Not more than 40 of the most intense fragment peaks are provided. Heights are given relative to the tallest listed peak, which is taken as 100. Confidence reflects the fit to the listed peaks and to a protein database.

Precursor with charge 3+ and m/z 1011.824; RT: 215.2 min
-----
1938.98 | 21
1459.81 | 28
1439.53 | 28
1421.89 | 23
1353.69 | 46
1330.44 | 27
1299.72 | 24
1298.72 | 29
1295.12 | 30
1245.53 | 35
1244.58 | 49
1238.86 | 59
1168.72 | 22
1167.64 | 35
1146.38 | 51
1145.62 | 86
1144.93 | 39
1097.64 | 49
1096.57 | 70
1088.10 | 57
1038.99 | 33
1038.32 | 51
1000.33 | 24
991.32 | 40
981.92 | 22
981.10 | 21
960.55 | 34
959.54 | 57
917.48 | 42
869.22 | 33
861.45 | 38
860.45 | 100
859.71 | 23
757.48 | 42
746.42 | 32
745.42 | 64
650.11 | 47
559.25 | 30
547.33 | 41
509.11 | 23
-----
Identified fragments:
ion	m/z
y5	559.25
y7 +GE	745.42
y8 +D	860.45
y9 +V	959.54
y10 +H	1096.57
y11 +A	1167.64
y18²⁺	981.10
y23²⁺	1244.58
b3 +[TMT6plex]-VSM	547.33
b5 +PI	757.48
b6 +C[Carbamidomethyl]	917.48
b7²⁺ +V	509.11
b17²⁺	1038.32
b19²⁺ +VD	1144.93
b23²⁺	1330.44
y19-H2O²⁺	1000.33
b25-NH3²⁺	1421.89
y15²⁺ or b14-H2O²⁺	859.71
y12 or b11-H2O	1298.72
y7+i	746.42
y8+i	861.45
y9+i	960.55
y10+i	1097.64
y11+i	1168.72
Likeliest peptide: [TMT6plex]-VSMPIC[Carbamidomethyl]VGATAMQC[Carbamidomethyl]MAHVDGELATVR (99%)
Modified residues: a TMT 6/10/11-plex tag on the N-terminus, carbamidomethylation on C6 and carbamidomethylation on C14; Formula: C123[13C]4H214N35[15N]O39S5; Calculated monoisotopic mass: 3032.4577 Da; Intensity explained: 60%; Backbone bonds with an ion: 12 of 25; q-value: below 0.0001; Species: Rattus norvegicus; Observed mass: 3032.450 Da

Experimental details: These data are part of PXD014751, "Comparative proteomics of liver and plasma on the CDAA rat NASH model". The biological source of the sample is Rattus norvegicus. Conditions of this sample: strain: Han Wistar (RjHan:WI); time: 12 weeks on diet; diet: CDAA and CSAA animals mixed in one TMT plex. Proteolysis was carried out with trypsin. Recorded with CID fragmentation (instrument: Orbitrap Fusion Lumos). Low-resolution MS/MS; allow 0.5 m/z on fragment masses.